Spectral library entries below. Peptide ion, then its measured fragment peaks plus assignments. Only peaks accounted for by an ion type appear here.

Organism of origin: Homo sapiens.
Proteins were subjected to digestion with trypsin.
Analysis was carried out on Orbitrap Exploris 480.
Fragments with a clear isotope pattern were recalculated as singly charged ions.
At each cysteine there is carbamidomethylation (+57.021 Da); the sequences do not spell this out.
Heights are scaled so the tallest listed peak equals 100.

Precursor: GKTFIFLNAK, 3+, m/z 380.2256
120.081|100.0 [imm. F]
129.102|20.6 [y1-H2O]
130.086|6.0 [y1-NH3]
147.113|14.0 [y1]
158.092|4.6 [internal NA-CO]
169.097|1.4 [b2-NH3]
186.087|2.7 [internal NA]
186.124|11.6 [b2]
200.139|3.4 [y2-H2O]
201.123|1.6 [y2-NH3]
218.150|16.5 [y2]
221.129|5.6 [internal TF-CO]
223.142|1.6 [y4++]
228.134|9.8 [internal LN]
233.165|13.0 [internal FI-CO]
249.123|6.8 [internal TF]
261.159|8.5 [internal FI]
269.161|4.1 [b3-H2O]
287.172|6.2 [b3]
296.676|3.9 [y5++]
299.172|3.4 [internal LNA]
315.165|9.6 [y3-NH3]
332.193|27.1 [y3]
362.208|2.0 [internal TFI]
375.203|7.8 [internal FLN]
377.218|1.4 [internal KTF]
406.245|5.4 [a4]
416.229|6.8 [b4-H2O]
428.251|2.0 [y4-NH3]
434.240|22.5 [b4]
445.277|31.4 [y4]
446.240|1.6 [internal FLNA]
519.331|4.1 [a5]
529.313|3.6 [b5-H2O]
547.324|8.0 [b5]
592.345|33.6 [y5]
694.392|1.5 [b6]
Match confidence: 0.99